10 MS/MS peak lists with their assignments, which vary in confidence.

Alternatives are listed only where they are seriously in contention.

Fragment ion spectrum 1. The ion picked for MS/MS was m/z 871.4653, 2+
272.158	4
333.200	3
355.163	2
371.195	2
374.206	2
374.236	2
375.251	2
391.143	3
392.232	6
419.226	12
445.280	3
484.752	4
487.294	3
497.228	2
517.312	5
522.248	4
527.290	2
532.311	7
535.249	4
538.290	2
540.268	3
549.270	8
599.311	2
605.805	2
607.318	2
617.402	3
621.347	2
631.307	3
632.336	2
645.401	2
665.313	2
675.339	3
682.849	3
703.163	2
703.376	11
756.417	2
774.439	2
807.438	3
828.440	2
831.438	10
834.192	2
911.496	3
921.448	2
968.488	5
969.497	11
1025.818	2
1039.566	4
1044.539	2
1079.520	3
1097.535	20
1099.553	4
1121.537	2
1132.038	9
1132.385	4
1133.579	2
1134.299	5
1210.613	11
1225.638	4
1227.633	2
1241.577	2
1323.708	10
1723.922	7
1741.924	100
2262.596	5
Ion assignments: nothing assigned
ID: no reliable match

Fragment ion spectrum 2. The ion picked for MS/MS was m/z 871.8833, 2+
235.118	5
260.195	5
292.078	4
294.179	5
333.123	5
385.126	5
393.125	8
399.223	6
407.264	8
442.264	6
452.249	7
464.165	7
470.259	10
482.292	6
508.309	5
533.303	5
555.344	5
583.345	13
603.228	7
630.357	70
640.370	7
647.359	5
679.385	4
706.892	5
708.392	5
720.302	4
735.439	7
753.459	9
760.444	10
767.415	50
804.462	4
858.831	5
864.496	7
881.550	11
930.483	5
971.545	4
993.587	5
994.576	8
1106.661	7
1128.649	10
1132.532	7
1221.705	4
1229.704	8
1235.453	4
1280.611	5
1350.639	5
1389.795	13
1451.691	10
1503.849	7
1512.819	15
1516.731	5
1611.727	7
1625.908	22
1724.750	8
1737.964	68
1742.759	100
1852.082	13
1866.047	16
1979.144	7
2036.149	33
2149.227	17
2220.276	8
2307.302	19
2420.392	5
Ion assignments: nothing assigned
ID: no peptide assigned

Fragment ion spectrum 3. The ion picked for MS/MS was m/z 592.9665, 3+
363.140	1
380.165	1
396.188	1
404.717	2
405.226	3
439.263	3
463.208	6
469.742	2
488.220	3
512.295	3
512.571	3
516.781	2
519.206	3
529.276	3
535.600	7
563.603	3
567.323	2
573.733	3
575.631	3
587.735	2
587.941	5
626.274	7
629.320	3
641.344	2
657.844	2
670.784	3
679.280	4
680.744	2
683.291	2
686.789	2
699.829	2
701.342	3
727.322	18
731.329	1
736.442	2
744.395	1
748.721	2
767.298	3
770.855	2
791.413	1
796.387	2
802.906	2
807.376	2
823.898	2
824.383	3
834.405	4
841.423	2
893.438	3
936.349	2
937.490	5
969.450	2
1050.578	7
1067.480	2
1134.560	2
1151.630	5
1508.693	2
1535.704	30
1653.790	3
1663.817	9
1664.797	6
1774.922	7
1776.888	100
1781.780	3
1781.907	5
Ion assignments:
mz,ion
463.208,y3+
512.571,y12+++
516.781,b9-H2O++
626.274,y4+
657.844,b11++
699.829,y11++
727.322,y5+
791.413,b7-NH3+
823.898,y13-NH3++
937.490,b8+
969.450,y7+
1050.578,b9+
1151.630,b10+
1535.704,y12+
1663.817,y13+
1776.888,precursor+
ID: IKHRTGDEITYQC[+57.0215]R [99%]
Modifications: carbamidomethylation on C13 | Precursor error: +2.2 ppm | Intensity explained: 61% | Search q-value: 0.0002 | Protein's organism: Homo sapiens | Residues the ladder does not order: R4-D7, Q12-R14

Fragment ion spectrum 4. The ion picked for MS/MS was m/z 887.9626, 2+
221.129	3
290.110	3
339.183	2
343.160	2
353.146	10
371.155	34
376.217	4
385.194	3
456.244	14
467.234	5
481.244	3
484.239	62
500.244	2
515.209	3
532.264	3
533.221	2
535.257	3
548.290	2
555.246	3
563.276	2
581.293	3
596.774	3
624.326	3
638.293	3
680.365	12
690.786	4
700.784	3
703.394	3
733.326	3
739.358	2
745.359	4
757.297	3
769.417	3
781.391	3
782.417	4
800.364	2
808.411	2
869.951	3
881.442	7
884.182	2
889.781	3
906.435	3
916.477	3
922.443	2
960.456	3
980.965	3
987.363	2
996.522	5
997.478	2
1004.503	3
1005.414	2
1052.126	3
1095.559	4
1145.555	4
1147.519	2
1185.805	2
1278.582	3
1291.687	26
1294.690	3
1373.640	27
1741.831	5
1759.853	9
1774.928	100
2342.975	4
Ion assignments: nothing assigned
ID: unassigned

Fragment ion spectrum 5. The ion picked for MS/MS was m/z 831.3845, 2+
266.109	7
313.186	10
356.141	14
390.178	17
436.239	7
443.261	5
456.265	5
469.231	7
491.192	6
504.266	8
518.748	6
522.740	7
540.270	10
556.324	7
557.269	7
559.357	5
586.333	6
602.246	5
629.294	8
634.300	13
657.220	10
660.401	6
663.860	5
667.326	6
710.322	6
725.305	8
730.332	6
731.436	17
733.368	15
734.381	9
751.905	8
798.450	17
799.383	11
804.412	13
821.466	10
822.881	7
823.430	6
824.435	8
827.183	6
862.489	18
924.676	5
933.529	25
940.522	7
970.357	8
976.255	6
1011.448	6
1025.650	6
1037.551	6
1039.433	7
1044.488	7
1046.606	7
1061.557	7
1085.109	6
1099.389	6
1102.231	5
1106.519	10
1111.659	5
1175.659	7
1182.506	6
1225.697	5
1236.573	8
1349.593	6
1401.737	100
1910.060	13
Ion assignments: nothing assigned
ID: no peptide assigned

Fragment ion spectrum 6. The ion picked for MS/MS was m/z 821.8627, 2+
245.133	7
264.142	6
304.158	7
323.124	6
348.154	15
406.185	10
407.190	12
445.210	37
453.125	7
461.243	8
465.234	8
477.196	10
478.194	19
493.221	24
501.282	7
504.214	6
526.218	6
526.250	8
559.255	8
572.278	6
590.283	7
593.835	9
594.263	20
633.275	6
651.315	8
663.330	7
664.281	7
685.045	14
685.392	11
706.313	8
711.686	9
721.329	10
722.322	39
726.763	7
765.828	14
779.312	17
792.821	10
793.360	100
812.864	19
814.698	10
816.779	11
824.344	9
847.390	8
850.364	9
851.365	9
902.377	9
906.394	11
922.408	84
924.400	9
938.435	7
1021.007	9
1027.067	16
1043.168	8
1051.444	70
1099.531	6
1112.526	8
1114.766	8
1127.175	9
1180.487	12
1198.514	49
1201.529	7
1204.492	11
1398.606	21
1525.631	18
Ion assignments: nothing assigned
ID: unidentified

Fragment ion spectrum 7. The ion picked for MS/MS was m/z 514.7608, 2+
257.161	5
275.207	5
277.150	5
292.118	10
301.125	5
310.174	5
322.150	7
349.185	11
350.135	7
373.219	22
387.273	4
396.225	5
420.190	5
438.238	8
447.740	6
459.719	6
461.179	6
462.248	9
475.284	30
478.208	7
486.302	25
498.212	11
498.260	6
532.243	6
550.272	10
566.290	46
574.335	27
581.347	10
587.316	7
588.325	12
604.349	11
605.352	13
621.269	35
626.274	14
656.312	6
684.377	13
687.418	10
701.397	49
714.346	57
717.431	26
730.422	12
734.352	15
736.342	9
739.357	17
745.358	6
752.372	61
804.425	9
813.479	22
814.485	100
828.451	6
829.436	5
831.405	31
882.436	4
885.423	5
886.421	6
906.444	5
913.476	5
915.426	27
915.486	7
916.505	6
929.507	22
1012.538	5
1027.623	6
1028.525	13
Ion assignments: nothing assigned
ID: unknown

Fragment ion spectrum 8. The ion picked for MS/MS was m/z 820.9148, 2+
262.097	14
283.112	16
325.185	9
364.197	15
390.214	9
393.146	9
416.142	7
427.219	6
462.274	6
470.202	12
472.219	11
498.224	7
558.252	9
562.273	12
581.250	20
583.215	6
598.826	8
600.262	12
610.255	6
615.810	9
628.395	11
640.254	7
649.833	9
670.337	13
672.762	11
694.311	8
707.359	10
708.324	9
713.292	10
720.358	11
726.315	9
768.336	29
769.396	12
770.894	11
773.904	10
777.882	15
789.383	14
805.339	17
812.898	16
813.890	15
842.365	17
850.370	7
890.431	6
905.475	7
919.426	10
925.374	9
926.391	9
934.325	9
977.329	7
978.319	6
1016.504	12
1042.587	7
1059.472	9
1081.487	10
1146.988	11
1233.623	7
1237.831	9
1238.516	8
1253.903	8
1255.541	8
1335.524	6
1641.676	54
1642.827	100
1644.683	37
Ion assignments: nothing assigned
ID: no confident match

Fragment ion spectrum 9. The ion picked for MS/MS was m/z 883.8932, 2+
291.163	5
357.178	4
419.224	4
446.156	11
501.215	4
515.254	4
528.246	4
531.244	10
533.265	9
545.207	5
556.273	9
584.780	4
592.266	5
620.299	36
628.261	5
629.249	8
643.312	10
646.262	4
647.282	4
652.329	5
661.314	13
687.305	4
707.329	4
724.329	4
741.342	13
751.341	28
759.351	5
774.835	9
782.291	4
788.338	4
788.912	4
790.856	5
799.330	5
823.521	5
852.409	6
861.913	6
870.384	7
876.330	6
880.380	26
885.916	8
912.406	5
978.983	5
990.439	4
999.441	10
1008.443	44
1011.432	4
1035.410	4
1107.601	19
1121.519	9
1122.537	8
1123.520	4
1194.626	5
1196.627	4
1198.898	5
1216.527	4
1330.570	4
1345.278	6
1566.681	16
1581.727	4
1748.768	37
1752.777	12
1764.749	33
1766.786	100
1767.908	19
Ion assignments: nothing assigned
ID: unknown

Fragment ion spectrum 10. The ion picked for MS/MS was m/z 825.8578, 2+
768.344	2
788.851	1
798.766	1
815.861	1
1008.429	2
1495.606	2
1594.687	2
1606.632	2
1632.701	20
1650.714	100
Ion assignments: nothing assigned
ID: not identified

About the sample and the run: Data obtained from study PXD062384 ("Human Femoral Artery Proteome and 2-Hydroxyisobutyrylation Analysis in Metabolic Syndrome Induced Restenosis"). This sample is of Homo sapiens origin. Proteolytic enzyme: trypsin. The data come from timsTOF Pro. These are deconvoluted peaks, so an ion of higher charge, the precursor included, can appear at its 1+ m/z.